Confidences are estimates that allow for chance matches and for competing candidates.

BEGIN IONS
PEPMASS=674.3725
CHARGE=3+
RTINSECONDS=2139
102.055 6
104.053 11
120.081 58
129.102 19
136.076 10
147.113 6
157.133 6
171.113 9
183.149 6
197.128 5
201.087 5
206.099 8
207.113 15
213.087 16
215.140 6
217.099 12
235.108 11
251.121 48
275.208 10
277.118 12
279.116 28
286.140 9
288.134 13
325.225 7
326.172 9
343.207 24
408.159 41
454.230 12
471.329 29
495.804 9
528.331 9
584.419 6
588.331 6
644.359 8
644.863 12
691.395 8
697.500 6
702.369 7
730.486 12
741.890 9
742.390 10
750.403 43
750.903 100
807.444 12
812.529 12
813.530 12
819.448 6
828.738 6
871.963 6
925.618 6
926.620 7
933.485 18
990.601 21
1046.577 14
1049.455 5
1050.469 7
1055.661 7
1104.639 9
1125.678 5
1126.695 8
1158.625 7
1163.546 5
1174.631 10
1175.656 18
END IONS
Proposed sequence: IGDFSLNVANPYSAAILKK, 90%
PTMs: none; Formula: C93H149N23O27; Error: -1.8 ppm; Share of listed intensity explained: 19%; Cleavages seen: 7 of 18; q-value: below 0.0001; Source protein: Peptidase U32 (Amuc_0917, B2UQL4); Position in protein: 650-668; Organism: Akkermansia muciniphila
Explained peaks: 120.081 (immonium F) | 129.102 (y1-H2O) | 136.076 (immonium Y) | 147.113 (y1) | 171.113 (b2) | 275.208 (y2) | 286.140 (b3) | 495.804 (y9(2+)) | 730.486 (y7) | 990.601 (y9) | 1104.639 (y10)
Probably mixed in: MFEIPDIQLNQYGKPAR/3 at m/z 674.02, with 279.116 (b2) | 343.207 (y3) | 408.159 (b3) | 819.448 (y7) | 933.485 (y8) | 1046.577 (y9) | 1174.631 (y10)

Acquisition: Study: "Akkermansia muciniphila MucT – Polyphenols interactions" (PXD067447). The sample was obtained from Akkermansia muciniphila ATCC BAA-835. Conditions of this sample: strain: MucT (ATCC BAA-835); material: cells; medium: basal medium; treatment: vehicle control; time: 21 h. Proteins were cut into peptides with trypsin. Instrument and fragmentation method: Orbitrap Exploris 480, HCD.